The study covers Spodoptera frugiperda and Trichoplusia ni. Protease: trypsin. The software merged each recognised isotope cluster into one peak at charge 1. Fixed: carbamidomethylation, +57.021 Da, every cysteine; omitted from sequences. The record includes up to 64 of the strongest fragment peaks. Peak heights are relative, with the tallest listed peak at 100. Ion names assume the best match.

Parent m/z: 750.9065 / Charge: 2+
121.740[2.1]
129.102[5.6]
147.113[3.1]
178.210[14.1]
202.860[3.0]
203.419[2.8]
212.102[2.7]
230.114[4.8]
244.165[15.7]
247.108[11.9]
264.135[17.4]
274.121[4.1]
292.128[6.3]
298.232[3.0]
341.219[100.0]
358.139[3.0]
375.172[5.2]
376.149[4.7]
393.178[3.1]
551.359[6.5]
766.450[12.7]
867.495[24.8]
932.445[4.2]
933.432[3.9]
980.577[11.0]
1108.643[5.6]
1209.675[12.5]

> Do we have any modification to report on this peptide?
Modifications to report: none.

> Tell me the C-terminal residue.
Lysine, written K.

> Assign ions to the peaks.
129.102 y1-18; 147.113 y1; 212.102 internal TQ-18; 230.114 internal TQ; 244.165 y2; 264.135 a2; 274.121 b2-18; 292.128 b2; 341.219 y3; 375.172 b3-18; 376.149 b3-17; 393.178 b3; 551.359 y5; 766.450 y8; 867.495 y9; 932.445 b9-18; 933.432 b9-17; 980.577 y10; 1108.643 y11; 1209.675 y12

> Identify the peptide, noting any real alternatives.
- QYTQLTGSAPIPPK (secure, 99%)

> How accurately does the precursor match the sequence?
Expected m/z 750.9065; deviation 0.0 ppm.

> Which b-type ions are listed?
b2 and b3.